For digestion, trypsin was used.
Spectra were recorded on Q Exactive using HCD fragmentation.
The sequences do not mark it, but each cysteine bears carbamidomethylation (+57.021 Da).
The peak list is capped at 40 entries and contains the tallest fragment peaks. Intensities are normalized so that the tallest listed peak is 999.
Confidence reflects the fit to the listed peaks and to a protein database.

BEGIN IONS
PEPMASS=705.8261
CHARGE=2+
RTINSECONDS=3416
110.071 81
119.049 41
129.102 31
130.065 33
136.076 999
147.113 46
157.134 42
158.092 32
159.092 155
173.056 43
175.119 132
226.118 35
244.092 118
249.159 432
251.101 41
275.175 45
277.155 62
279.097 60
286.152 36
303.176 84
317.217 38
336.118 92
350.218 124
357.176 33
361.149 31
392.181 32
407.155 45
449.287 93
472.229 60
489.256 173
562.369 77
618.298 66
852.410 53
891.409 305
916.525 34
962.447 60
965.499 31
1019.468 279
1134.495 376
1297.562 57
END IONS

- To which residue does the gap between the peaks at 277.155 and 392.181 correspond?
  Here the gap is 115.026, a match for aspartate (D) with its residue mass of 115.027.

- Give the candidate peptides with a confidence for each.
  1) LYDGAWSEWGAR | 99%

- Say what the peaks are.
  [(136.076, "imm Y"), (158.092, "y1-17"), (159.092, "imm W"), (173.056, "internal DG"), (175.119, "y1"), (244.092, "internal DGA"), (249.159, "a2"), (251.101, "internal YD-28"), (277.155, "b2"), (279.097, "internal YD"), (286.152, "y3-17"), (303.176, "y3"), (336.118, "internal YDG"), (392.181, "b3"), (407.155, "internal YDGA"), (472.229, "y4-17"), (489.256, "y4"), (618.298, "y5"), (891.409, "y7"), (962.447, "y8"), (1019.468, "y9"), (1134.495, "y10"), (1297.562, "y11")]

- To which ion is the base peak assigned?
  The peak at m/z 136.076 is the ion imm Y, which here means the immonium ion of tyrosine.